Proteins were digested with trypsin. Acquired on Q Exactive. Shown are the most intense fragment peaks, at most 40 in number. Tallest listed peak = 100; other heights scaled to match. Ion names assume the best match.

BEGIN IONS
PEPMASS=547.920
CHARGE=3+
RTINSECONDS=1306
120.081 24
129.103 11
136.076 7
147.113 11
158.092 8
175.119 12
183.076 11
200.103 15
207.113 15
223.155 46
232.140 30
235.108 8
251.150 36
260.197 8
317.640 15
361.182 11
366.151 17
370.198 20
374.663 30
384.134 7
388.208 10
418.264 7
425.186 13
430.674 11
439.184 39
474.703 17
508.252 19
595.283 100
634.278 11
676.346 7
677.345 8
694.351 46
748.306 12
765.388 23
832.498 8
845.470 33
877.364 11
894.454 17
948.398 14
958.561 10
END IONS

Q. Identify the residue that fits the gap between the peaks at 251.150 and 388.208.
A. The interval measures 137.058 and matches histidine (H), residue mass 137.059.

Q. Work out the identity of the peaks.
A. 595.28 (y(5)), 223.16 (a(2)), 694.35 (y(6)), 439.18 (b(7)++), 251.15 (b(2)), 374.66 (b(6)++), 232.14 (y(2)), 120.08 (imm(F)), 765.39 (y(7)), 370.20 (b(3)-H2O), 508.25 (y(4)), 474.70 (b(8)++), 366.15 (b(6)-NH3++), 207.11 (int. SF-CO), 317.64 (b(5)++), 948.40 (b(8)), 175.12 (y(1)), 361.18 (y(3)), 430.67 (b(7)-NH3++), 634.28 (b(5)), 877.36 (b(7)), 388.21 (b(3)), 235.11 (int. SF), 158.09 (y(1)-NH3), 676.35 (y(6)-H2O), 384.13 (int. HMD)

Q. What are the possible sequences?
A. HLHMDNEAVSFEGR (prob. 99%)